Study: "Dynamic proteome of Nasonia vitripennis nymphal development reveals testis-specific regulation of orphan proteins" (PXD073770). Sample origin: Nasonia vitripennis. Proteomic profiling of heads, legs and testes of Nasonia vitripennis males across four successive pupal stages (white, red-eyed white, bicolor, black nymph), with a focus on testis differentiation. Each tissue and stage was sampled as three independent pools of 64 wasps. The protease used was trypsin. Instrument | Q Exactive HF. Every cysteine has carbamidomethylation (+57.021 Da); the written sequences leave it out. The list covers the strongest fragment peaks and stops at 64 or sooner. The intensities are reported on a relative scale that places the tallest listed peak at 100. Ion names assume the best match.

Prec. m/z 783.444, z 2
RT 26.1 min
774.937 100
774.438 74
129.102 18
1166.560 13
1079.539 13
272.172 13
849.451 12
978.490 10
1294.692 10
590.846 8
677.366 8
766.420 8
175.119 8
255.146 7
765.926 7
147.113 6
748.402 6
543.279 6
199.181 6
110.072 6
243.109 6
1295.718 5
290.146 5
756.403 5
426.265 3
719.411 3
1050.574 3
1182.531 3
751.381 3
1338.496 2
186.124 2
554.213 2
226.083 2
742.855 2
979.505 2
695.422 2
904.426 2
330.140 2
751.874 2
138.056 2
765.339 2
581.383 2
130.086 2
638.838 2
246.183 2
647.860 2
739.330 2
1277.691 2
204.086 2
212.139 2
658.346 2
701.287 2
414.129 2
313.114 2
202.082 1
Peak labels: {"175.119": "y_1 +R", "272.172": "y_2 +P", "581.383": "y_5 +PLV", "695.422": "y_6 +N", "426.265": "y_7++ +R", "590.846": "y_10++ +ISE", "719.411": "y_12++ +KE", "647.860": "b_11++", "255.146": "y_2-NH3", "1050.574": "y_9-NH3", "1277.691": "b_11-NH3", "774.438": "precursor-H2O++", "774.937": "precursor-NH3++"}
Peptide: QKEISERNPLVPR (prob. 0.99)
Modified residues: none
Chemical formula: C67H116N22O21
Calculated monoisotopic mass: 1564.8685 Da
Intensity explained: 53%
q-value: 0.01
Residues whose order the peaks leave open: K2-E3, I4-E6, P9-V11
Probably co-isolated: ASNQSTETASCAIVK, charge 2, m/z 783.88; its peaks: y_1 147.113, y_2 246.183, y_6 677.366, y_7 748.402, y_8 849.451, y_9 978.490, y_10 1079.539